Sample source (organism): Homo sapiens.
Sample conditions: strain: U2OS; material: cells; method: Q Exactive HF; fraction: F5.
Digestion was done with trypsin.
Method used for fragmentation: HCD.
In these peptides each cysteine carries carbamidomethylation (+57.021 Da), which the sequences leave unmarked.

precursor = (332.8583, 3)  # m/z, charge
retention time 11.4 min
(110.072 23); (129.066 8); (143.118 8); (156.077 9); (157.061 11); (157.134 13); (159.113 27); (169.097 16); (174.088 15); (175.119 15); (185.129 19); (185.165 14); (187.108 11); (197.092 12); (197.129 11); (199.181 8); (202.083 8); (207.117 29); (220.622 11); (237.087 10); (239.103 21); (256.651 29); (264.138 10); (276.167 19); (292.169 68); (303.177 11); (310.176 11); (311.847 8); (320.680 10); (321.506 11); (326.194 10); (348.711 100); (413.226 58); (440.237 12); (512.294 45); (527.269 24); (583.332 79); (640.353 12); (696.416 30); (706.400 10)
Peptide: NSVLAVHTR
Certainty: confident
Formula: C42H73N15O13
Calculated monoisotopic mass: 995.5512 Da
Mass error: +1.8 ppm
Share of listed intensity explained: 71%
Bonds covered: 7 of 8
Source protein: Zinc finger protein 808 (ZNF808, Q8N4W9)
Observed mass: 995.553 Da
Interpreted peaks: {"imm(H)": 110.072, "LA-CO internal": 157.134, "SV-CO internal": 159.113, "SV-H2O internal": 169.097, "a2": 174.088, "y1": 175.119, "LA internal": 185.129, "SV internal": 187.108, "b2": 202.083, "y3 2+": 207.117, "y4 2+": 256.651, "y2": 276.167, "y5 2+": 292.169, "y6 2+": 348.711, "y3": 413.226, "y4": 512.294, "y5": 583.332, "y6": 696.416}